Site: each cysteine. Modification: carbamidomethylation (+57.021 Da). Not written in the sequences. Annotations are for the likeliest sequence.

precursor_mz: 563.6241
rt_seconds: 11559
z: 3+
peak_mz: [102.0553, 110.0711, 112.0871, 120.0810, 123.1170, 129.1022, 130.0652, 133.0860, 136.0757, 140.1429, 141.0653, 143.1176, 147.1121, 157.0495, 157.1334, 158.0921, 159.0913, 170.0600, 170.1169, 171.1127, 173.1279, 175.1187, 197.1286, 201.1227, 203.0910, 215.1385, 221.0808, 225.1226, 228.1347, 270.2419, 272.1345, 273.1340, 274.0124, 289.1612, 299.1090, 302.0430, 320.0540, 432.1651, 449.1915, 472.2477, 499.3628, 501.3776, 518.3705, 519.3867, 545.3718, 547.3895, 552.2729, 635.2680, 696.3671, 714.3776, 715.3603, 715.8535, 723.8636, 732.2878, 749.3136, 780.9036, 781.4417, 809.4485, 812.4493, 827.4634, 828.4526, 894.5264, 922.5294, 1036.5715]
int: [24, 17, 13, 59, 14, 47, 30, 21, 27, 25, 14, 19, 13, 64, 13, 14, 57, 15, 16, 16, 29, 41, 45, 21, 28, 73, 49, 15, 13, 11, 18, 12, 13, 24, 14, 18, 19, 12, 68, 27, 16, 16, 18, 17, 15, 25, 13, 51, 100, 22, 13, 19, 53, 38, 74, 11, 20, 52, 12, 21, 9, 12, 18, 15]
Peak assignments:
102.0553  a1
112.0871  immonium R-NH3
158.0921  y1-NH3
159.0913  immonium W
173.1279  internal LS-CO
175.1187  y1
201.1227  internal LS
215.1385  a2
225.1226  b2-H2O
228.1347  internal LN
272.1345  y2-NH3
289.1612  y2
432.1651  y3-NH3
449.1915  y3
472.2477  internal SLRD
635.2680  y4
696.3671  b6-H2O
714.3776  b6
723.8636  y11^2
732.2878  y5-NH3
749.3136  y5
809.4485  b7-H2O
827.4634  b7
922.5294  b8-H2O
1036.5715  b9-H2O
Candidates:
1) ELSLRDLLNWCNR (high, 99%)
Modified residues: only the fixed ones; Calculated mass: 1687.8464 Da; Precursor mass error: +2.4 ppm; Stretches of unproven order: E1-L2, S3-D6

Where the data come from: The sample under study is from Homo sapiens. Experimental condition: material: peripheral blood mononuclear cells; treatment: untreated control; extract: nuclear proteins; method: Q Exactive LC-MS/MS. Cleaved with trypsin. Fragmented using HCD.